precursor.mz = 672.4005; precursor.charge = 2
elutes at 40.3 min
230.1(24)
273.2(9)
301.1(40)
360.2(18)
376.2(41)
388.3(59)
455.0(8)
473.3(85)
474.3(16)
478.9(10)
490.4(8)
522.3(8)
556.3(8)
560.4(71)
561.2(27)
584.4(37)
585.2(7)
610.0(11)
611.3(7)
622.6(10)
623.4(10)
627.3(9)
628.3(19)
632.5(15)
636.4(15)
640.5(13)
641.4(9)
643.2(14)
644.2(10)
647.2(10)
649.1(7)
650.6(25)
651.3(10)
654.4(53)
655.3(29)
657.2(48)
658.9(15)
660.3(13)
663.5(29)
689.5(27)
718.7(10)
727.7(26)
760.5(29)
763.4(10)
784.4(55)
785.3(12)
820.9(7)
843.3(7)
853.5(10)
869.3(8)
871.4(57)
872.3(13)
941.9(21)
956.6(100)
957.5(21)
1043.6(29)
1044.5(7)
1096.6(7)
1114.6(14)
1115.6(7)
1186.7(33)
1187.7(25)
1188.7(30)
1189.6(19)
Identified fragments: y1+ = 376.2; y2+ = 473.3; y3+ = 560.4; y4+ = 689.5; y5+ = 760.5; y7+ = 956.6; y7++ = 478.9; y8+ = 1043.6; y8++ = 522.3; b1+ = 301.1; b2+ = 388.3; b4+ = 584.4; b6+ = 784.4; b7+ = 871.4; b7-H2O+ = 853.5; a1+ = 273.2; a2+ = 360.2; p-H2O++ = 663.5; y2+ iso1 = 474.3; y3+ iso1 = 561.2; b4+ iso1 = 585.2; b6+ iso1 = 785.3; b7+ iso1 = 872.3; y7+ iso1 = 957.5; y8+ iso1 = 1044.5
Hits: {"[TMT6plex]-ASPVAESPK[TMT6plex]": 0.99}
Molecular formula: C54[13C]8H104N12[15N]2O18; Calculated mass: 1342.7862 Da; Precursor mass error: +0.2 ppm; Explained intensity: 57%; Bonds covered: 7 of 8; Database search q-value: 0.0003; Protein match: Polyhomeotic-like protein 1 (PHC1, P78364); Residues: 663-671; Taxon: Homo sapiens; Order not fixed by the main ion series: P3-V4

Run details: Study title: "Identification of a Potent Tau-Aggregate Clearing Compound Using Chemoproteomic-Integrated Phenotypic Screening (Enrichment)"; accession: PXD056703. Sampled organism(s): Homo sapiens. Experimental condition: strain: SH-SY5Y; material: cell lysate; extract: streptavidin enrichment of probe-labelled proteins. Protease used: trypsin. Peptides were fragmented with CID and the spectra were recorded on Orbitrap Fusion Lumos. Fragment masses are of low resolution, good to about 0.5 m/z.